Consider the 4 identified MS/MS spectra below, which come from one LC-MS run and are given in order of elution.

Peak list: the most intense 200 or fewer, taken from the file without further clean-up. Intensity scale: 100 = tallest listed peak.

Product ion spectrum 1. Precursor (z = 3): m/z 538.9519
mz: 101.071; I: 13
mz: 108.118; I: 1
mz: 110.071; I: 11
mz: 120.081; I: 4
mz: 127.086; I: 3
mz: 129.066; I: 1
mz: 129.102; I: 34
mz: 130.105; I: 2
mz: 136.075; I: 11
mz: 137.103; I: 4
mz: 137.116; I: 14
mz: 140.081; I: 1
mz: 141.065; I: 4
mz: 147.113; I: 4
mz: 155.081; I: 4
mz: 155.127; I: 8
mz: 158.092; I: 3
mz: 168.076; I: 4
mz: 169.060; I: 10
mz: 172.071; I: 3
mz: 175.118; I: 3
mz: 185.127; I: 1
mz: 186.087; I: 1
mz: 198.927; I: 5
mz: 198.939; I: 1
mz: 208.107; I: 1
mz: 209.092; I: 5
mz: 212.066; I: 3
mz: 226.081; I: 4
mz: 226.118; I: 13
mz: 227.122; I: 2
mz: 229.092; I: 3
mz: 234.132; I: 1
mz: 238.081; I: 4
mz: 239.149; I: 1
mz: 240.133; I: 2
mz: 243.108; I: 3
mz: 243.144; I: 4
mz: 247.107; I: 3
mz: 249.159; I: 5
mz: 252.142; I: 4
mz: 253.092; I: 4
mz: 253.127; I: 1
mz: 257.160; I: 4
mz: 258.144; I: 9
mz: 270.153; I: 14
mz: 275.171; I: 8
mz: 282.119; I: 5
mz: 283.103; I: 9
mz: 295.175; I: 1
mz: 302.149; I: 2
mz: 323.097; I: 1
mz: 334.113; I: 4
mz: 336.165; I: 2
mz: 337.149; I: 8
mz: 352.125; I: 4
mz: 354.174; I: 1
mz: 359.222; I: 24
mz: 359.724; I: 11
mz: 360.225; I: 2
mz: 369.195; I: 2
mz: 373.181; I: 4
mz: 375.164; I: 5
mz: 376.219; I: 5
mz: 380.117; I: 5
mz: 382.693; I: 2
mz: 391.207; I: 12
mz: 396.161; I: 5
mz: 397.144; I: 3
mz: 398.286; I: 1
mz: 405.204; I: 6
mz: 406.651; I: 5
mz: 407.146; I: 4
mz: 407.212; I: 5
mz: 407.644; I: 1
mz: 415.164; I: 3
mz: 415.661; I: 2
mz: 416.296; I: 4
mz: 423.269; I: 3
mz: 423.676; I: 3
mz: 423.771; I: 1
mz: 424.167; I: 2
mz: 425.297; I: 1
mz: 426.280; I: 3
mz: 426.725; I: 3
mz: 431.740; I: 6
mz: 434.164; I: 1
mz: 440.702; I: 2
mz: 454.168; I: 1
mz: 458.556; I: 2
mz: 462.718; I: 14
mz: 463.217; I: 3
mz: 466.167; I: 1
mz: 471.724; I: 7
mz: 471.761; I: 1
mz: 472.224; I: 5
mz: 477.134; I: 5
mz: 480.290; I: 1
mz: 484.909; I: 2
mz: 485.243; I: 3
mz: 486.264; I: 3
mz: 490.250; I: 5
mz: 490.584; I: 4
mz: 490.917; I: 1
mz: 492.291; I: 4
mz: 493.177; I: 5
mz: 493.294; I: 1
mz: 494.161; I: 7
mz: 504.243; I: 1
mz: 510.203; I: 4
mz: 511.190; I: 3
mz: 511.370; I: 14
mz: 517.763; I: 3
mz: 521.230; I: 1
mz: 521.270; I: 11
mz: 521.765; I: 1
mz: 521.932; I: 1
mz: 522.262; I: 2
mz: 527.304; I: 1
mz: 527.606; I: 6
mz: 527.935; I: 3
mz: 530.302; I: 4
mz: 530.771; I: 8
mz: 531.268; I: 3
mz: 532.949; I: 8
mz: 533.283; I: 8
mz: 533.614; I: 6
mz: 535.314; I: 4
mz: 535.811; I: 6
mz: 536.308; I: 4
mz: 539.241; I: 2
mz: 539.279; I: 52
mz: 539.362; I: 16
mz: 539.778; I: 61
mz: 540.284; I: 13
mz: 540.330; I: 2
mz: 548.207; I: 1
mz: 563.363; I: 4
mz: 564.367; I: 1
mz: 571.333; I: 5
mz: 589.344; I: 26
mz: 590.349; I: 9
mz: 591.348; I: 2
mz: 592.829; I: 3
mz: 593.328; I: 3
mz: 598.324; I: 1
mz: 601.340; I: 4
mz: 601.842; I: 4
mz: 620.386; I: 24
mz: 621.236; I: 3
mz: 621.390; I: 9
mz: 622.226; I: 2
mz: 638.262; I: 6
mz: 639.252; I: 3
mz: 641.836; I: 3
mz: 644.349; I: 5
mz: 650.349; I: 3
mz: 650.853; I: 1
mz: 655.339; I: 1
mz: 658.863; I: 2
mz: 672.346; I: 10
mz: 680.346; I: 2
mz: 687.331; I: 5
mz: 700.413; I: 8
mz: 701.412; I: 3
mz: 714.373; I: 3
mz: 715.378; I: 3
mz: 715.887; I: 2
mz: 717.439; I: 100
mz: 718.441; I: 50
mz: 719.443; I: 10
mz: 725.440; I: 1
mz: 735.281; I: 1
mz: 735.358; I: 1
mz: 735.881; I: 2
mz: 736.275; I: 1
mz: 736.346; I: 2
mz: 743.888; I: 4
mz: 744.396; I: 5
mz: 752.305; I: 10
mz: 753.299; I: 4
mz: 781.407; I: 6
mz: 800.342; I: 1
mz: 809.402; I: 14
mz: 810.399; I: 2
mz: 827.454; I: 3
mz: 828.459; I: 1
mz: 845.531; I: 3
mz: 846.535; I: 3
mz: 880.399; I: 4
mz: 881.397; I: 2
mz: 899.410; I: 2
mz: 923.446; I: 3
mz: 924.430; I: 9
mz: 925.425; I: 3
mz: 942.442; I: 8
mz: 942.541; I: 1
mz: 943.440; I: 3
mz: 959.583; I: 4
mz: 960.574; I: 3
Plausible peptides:
1) QGNNNQNKPGFLRK [99%]
Matched peaks:
ion	m/z
a1	101.071
immonium F	120.081
y1-H2O	129.102
y1-H2O 13C	130.105
y1	147.113
a2	158.092
b2-H2O	168.076
b2-NH3	169.060
b2	186.087
b3-H2O	282.119
b3-NH3	283.103
int(PGF)	302.149
y6++	359.222
y6++ 13C	359.724
y6++ 13C2	360.225
b4-H2O	396.161
b4-NH3	397.144
y3-H2O	398.286
y3	416.296
y7++	423.269
y7++ 13C	423.771
b8-H2O++	440.702
y8++	480.290
int(NQNK)	485.243
b5-H2O	510.203
b5-NH3	511.190
precursor-H2O+++	532.949
precursor-H2O+++ 13C	533.283
precursor-H2O+++ 13C2	533.614
y9-NH3++	535.811
y9-NH3++ 13C	536.308
y4	563.363
y4 13C	564.367
int(PGFLR)	571.333
y10-NH3++	592.829
y10-NH3++ 13C	593.328
y10++	601.340
y10++ 13C	601.842
y5	620.386
y5 13C	621.390
b6-H2O	638.262
b6-NH3	639.252
y6-NH3	700.413
y6-NH3 13C	701.412
y12++	715.378
y6	717.439
y6 13C	718.441
y6 13C2	719.443
y13++	743.888
y13++ 13C	744.396
b7-H2O	752.305
y7	845.531
y7 13C	846.535
b8-H2O	880.399
b8-H2O 13C	881.397
y8-NH3	942.541
y8	959.583

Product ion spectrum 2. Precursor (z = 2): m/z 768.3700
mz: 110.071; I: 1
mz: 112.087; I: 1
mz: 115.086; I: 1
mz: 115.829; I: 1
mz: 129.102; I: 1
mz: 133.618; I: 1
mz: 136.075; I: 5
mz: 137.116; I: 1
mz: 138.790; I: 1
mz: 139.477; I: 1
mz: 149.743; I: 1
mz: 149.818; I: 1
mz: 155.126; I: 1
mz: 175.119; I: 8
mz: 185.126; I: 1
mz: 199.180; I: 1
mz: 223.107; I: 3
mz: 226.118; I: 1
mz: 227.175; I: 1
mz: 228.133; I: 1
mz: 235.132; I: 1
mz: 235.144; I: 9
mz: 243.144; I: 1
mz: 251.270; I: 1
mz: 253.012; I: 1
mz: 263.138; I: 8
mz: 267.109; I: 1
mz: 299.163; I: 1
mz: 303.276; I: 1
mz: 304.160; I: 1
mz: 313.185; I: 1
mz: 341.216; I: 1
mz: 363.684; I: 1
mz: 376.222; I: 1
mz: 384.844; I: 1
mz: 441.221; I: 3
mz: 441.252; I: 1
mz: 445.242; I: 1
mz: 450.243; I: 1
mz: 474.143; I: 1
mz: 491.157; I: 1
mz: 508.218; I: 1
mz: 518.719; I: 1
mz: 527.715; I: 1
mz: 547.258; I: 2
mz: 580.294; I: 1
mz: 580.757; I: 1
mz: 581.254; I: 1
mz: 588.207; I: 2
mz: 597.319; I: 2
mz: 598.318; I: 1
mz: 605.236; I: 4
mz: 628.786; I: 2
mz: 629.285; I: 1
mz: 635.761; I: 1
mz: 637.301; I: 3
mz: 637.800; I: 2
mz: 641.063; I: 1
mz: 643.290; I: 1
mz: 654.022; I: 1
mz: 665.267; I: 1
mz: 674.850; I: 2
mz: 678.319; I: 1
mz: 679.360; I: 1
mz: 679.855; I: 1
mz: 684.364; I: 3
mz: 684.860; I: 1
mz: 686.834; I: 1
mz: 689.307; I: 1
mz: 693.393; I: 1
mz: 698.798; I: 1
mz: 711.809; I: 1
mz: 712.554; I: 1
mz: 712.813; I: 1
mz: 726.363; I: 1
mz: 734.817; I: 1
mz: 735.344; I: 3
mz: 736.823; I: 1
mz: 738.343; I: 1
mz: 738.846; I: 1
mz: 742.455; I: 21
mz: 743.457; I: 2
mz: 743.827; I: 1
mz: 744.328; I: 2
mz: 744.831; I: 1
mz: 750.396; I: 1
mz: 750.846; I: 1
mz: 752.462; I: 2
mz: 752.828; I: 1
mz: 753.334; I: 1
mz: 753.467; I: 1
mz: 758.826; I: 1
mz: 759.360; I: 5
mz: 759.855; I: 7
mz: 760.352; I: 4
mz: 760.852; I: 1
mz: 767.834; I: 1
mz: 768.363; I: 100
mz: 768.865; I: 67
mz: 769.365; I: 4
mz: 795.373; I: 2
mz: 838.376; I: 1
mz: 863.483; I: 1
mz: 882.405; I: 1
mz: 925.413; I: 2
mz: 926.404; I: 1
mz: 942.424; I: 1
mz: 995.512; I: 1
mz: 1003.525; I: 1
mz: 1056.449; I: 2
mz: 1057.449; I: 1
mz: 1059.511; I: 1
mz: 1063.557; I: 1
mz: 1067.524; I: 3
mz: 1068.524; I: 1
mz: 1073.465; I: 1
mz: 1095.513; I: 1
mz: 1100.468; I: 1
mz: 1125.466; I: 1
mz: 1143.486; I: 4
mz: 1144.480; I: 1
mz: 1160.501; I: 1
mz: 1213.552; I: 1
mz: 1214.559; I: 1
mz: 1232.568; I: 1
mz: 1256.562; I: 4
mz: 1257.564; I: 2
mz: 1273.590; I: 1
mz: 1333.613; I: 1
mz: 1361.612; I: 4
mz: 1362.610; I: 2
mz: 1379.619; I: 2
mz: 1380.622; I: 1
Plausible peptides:
1) YVLSMSEERHER [90%]
Matched peaks:
ion	m/z
immonium H	110.071
immonium R-NH3	112.087
immonium Y	136.075
y1	175.119
a2	235.144
b2	263.138
int(HE)	267.109
y2	304.160
b3	376.222
y3	441.221
b4-H2O	445.242
y4-NH3	580.294
y9++	580.757
y9++ 13C	581.254
y4	597.319
y4 13C	598.318
y10-NH3++	628.786
y10-NH3++ 13C	629.285
y10++	637.301
y10++ 13C	637.800
y11-NH3++	678.319
y11++	686.834
y5	726.363
precursor-H2O++	759.360
precursor-NH3++	759.855
precursor-NH3++ 13C	760.352
precursor-NH3++ 13C2	760.852
precursor++	768.363
precursor++ 13C	768.865
precursor++ 13C2	769.365
y6-NH3	838.376
y7-NH3	925.413
y8-NH3	1056.449
y8-NH3 13C	1057.449
b9	1095.513
y9-NH3	1143.486
y9-NH3 13C	1144.480
y9	1160.501
b10	1232.568
y10-NH3	1256.562
y10-NH3 13C	1257.564
y10	1273.590
a11	1333.613
b11	1361.612
b11 13C	1362.610

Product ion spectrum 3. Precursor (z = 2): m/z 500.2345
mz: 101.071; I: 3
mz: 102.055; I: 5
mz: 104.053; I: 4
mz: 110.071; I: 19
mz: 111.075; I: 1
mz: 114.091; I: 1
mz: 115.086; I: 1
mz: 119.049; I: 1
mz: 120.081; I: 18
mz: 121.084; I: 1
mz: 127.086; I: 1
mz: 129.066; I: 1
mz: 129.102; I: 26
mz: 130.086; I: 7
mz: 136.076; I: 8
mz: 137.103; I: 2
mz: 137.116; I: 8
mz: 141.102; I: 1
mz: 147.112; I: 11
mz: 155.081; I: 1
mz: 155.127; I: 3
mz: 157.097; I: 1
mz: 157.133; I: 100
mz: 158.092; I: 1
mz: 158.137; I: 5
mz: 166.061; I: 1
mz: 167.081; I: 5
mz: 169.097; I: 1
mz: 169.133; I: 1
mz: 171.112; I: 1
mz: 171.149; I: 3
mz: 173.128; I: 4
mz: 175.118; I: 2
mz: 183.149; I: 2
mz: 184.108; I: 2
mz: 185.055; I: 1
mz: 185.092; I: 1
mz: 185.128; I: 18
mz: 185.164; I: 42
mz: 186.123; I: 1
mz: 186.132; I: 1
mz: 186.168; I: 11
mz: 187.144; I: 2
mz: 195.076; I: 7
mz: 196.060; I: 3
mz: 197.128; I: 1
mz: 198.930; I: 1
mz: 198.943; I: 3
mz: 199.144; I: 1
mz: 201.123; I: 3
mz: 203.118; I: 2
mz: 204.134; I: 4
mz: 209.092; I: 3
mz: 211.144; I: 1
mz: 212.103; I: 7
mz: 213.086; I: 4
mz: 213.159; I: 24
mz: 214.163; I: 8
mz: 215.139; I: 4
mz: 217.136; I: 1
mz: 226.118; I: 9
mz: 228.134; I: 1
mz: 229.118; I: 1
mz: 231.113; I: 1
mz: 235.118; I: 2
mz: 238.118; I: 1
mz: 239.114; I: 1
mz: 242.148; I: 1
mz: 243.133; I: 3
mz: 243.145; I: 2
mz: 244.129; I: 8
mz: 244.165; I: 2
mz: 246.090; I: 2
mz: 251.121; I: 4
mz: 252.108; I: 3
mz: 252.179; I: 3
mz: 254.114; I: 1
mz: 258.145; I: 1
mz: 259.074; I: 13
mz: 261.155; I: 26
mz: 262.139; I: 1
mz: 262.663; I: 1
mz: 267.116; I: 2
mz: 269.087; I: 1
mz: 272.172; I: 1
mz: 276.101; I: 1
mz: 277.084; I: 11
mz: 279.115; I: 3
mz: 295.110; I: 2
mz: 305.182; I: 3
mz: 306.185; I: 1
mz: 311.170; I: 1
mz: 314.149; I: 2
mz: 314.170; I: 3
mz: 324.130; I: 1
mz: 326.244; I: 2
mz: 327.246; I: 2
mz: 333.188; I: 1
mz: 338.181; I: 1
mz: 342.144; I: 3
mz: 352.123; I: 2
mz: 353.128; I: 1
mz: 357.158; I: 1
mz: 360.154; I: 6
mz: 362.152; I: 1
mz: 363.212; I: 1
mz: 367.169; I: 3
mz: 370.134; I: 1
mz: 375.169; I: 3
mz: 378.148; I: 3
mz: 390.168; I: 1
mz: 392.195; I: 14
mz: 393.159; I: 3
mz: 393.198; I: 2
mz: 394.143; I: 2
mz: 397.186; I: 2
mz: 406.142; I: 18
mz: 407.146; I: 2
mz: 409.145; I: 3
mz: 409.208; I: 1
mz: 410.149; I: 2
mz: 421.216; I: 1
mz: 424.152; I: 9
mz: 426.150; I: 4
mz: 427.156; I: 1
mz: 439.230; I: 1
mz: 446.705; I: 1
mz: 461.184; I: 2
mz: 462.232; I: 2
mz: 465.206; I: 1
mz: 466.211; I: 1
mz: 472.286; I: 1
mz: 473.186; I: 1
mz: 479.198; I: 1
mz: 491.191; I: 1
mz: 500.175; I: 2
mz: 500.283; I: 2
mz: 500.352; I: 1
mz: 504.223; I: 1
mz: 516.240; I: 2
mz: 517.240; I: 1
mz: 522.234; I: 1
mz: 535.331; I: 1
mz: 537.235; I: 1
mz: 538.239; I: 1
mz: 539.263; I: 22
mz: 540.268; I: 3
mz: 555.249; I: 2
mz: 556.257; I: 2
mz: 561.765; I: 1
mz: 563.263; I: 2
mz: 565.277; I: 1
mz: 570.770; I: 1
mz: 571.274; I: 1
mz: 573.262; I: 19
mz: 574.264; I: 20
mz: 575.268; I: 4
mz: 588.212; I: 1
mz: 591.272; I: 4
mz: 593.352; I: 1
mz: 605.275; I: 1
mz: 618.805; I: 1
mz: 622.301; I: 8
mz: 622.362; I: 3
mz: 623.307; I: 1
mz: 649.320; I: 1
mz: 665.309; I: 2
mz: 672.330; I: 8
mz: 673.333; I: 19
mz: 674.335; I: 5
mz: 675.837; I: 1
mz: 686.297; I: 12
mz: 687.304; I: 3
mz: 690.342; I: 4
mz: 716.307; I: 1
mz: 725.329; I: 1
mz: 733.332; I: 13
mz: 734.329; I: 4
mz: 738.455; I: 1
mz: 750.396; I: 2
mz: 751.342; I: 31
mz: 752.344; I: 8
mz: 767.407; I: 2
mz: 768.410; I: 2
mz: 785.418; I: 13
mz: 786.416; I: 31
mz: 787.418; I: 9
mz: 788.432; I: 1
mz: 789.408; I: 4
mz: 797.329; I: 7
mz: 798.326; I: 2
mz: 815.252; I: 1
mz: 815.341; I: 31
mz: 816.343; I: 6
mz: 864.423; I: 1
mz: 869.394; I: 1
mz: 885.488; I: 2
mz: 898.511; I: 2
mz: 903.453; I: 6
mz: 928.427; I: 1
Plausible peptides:
1) AIEM[Oxidation]FMNK [99%]
Matched peaks:
ion	m/z
immonium E	102.055
immonium M	104.053
immonium F	120.081
immonium F 13C	121.084
y1-H2O	129.102
y1-NH3	130.086
y1	147.112
a2	157.133
a2 13C	158.137
b2	185.128
b2 13C	186.132
y2-H2O	243.145
y2-NH3	244.129
y2	261.155
b3	314.170
y3-NH3	375.169
int(IEM[Oxidation])	390.168
y3	392.195
int(FMN)	393.159
y3 13C	393.198
int(EM[Oxidation]F-H2O)	406.142
int(EM[Oxidation]F-H2O) 13C	407.146
int(EM[Oxidation]F)	424.152
int(M[Oxidation]FM)	426.150
int(M[Oxidation]FM) 13C	427.156
y4-NH3	522.234
int(IEM[Oxidation]F)	537.235
y4	539.263
y4 13C	540.268
y5-CH4SO	622.301
y5-CH4SO 13C	623.307
y5	686.297
y5 13C	687.304
y6-CH4SO	751.342
y6-CH4SO 13C	752.344
y6-H2O	797.329
y6-H2O 13C	798.326
y6	815.341
y6 13C	816.343
y7-CH4SO	864.423
y7	928.427

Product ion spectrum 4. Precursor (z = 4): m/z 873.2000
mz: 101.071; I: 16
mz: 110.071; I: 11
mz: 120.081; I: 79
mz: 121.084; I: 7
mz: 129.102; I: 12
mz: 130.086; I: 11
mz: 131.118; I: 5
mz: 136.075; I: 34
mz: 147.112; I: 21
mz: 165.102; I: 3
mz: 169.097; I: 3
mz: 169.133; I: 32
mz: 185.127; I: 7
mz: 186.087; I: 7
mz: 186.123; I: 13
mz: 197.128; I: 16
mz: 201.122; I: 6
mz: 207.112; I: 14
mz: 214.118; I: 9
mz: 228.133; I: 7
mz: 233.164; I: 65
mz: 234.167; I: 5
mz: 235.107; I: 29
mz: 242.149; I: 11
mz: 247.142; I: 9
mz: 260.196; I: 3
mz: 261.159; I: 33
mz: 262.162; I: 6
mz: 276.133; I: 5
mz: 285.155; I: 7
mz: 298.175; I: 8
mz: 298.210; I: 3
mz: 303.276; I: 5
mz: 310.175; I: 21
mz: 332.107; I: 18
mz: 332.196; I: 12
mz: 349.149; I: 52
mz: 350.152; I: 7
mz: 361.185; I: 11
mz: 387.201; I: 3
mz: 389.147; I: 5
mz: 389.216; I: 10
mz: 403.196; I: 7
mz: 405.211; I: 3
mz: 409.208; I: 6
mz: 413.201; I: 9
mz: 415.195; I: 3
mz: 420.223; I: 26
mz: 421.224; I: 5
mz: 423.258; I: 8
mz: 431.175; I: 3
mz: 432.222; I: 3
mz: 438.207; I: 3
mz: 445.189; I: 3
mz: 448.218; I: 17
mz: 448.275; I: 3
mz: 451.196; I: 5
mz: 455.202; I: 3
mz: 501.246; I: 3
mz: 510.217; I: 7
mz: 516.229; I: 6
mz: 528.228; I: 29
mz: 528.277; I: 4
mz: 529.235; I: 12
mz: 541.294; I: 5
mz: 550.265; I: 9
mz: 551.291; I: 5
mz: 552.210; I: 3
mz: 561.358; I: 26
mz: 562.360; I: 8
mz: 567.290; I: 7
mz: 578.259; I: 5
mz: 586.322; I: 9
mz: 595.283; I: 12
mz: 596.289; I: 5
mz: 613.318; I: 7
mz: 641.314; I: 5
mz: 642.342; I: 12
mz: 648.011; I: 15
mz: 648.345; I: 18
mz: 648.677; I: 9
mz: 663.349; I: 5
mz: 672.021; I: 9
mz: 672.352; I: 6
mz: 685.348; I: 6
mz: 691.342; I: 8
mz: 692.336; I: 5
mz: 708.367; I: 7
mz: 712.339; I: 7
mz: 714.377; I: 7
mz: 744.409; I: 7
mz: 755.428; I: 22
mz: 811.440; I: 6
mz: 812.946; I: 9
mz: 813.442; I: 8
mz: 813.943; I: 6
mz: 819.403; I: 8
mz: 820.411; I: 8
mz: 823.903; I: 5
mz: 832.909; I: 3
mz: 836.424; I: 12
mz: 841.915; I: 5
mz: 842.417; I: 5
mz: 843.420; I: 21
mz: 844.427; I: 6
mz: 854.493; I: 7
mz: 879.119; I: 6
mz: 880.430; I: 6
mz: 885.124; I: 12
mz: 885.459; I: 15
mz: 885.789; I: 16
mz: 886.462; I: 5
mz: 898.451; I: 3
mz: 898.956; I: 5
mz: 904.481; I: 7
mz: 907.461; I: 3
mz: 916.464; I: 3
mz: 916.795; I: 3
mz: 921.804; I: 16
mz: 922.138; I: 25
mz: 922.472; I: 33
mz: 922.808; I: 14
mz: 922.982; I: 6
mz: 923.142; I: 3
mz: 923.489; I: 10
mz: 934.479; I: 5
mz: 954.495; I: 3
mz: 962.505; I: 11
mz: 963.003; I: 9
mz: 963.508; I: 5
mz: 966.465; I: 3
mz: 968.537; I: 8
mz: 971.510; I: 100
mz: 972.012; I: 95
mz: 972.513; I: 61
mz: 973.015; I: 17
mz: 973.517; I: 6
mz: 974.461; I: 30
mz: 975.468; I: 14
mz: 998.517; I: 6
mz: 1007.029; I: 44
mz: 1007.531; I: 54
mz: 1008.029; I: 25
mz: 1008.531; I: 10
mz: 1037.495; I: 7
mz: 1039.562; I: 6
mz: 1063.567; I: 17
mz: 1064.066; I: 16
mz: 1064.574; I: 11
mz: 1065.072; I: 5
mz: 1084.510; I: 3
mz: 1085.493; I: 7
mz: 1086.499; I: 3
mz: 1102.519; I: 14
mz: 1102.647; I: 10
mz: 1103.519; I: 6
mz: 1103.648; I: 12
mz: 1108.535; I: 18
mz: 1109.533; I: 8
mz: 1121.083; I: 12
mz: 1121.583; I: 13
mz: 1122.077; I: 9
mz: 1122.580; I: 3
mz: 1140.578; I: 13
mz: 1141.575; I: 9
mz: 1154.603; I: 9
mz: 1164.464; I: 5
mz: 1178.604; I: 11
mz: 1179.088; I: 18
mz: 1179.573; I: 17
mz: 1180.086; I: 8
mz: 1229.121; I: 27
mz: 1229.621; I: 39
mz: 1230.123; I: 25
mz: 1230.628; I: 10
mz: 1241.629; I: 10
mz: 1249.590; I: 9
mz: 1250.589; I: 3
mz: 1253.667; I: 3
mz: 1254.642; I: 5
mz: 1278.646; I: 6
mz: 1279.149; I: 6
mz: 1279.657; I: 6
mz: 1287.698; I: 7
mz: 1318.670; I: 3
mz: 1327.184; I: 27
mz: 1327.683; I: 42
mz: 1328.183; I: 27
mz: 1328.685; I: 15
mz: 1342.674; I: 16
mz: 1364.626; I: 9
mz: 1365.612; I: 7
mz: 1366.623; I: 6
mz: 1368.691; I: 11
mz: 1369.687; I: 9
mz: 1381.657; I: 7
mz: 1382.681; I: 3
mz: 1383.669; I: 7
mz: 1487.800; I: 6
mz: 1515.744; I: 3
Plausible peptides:
1) YANVFLQPVTDDIAPGYHSIVQRPMDLSTIK with an M+1 precursor [90%]
Matched peaks:
ion	m/z
immonium Q	101.071
immonium H	110.071
immonium F	120.081
immonium F 13C	121.084
y1-H2O	129.102
y1-NH3	130.086
immonium Y	136.075
y1	147.112
int(AP)	169.097
int(PV-CO)	169.133
int(IA)	185.127
int(AN)	186.087
int(NV-CO)	186.123
int(PV)	197.128
int(VT)	201.122
a2	207.112
int(NV)	214.118
int(VQ)	228.133
int(FL-CO)	233.164
int(FL-CO) 13C	234.167
b2	235.107
int(LQ)	242.149
int(VF)	247.142
y2	260.196
int(FL)	261.159
int(FL) 13C	262.162
int(ANV)	285.155
int(PVT)	298.175
int(TDD)	332.107
b3	349.149
b3 13C	350.152
int(NVF)	361.185
int(FLQ)	389.216
int(PVTD)	413.201
a4	420.223
a4 13C	421.224
int(VTDD)	431.175
int(ANVF)	432.222
int(TDDI)	445.189
b4	448.218
y4	448.275
int(PGYH)	455.202
int(YHSI)	501.246
int(PVTDD)	528.228
int(PVTDD) 13C	529.235
y5	561.358
y5 13C	562.360
a5	567.290
b5-NH3	578.259
b5	595.283
b5 13C	596.289
int(PVTDDI)	641.314
y17+++	648.011
y17+++ 13C	648.345
y17+++ 13C2	648.677
b6-NH3	691.342
b6	708.367
y13++	744.409
y14++	812.946
y14++ 13C	813.442
y14++ 13C2	813.943
b7-NH3	819.403
b7-NH3 13C	820.411
b7	836.424
y24+++	885.124
y24+++ 13C	885.459
y24+++ 13C2	885.789
y8	904.481
b8-NH3	916.464
y17-H2O++	962.505
y17-H2O++ 13C	963.003
y17-H2O++ 13C2	963.508
y17++	971.510
y17++ 13C	972.012
y17++ 13C2	972.513
y17++ 13C3	973.015
y18-NH3++	998.517
y18++	1007.029
y18++ 13C	1007.531
y18++ 13C2	1008.029
y18++ 13C3	1008.531
y19++	1063.567
y19++ 13C	1064.066
y19++ 13C2	1064.574
y19++ 13C3	1065.072
y20++	1121.083
y20++ 13C	1121.583
y20++ 13C2	1122.077
y20++ 13C3	1122.580
y21++	1178.604
y22++	1229.121
y22++ 13C	1229.621
y22++ 13C2	1230.123
y22++ 13C3	1230.628
y23++	1278.646
y23++ 13C	1279.149
y23++ 13C2	1279.657
y11	1287.698
y24-NH3++	1318.670
y24++	1327.184
y24++ 13C	1327.683
y24++ 13C2	1328.183
y24++ 13C3	1328.685
y25-NH3++	1382.681
y13	1487.800

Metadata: Sample organism: Homo sapiens. Sample details: strain: HEK293; material: cells; extract: total proteome; method: SILAC labelling; fraction: 02. For digestion, trypsin was used. Acquired with HCD fragmentation.